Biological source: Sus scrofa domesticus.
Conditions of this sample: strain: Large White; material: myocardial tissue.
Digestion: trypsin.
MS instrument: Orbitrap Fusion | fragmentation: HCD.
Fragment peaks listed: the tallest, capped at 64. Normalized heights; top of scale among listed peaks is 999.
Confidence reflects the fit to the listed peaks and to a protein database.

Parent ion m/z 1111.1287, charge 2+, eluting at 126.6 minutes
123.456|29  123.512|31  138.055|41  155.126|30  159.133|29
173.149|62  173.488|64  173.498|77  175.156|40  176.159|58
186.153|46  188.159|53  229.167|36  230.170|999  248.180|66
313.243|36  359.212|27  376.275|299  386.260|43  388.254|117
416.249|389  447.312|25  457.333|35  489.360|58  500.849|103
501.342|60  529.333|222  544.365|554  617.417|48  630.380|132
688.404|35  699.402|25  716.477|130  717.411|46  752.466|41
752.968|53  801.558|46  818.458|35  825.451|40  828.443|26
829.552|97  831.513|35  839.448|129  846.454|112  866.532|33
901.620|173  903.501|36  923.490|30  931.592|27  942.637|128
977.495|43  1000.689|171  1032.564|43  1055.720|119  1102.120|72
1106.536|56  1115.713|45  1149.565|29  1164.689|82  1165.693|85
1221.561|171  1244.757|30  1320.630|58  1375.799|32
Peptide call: (+229.16)-WLTSEMEDVK(+229.16)PAK(+229.16)
How sure: 0.99
Chemical formula: C92[13C]12H168N19[15N]3O28S; Mass error: -0.2 ppm; Matched intensity: 68%
Fragment assignments: intact tag = 230.170, y_1 = 376.275, a_1 = 388.254, b_1 = 416.249, y_2 = 447.312, VK(+229.16) internal = 457.333, a_2 = 501.342, b_2 = 529.333, y_3 = 544.365, b_3 = 630.380, y_8++ = 688.404, b_4-H2O = 699.402, b_4 = 717.411, a_5 = 818.458, b_5-H2O = 828.443, b_10++ = 839.448, b_5 = 846.454, y_4 = 901.620, y_12++ = 903.501, b_12++ = 923.490, b_6 = 977.495, y_5 = 1000.689, precursor-H2O++ = 1102.120, b_7 = 1106.536, y_6 = 1115.713, b_8 = 1221.561, y_7 = 1244.757, b_9 = 1320.630, y_8 = 1375.799
Apparently also in the isolation window: (+229.16)-EK(+229.16)LILPHVDVQLK(+229.16) (2+, m/z 1110.21): y_2 = 489.360, y_3 = 617.417, b_3 = 829.552, y_5 = 831.513, b_4 = 942.637, b_5 = 1055.720, y_8 = 1164.689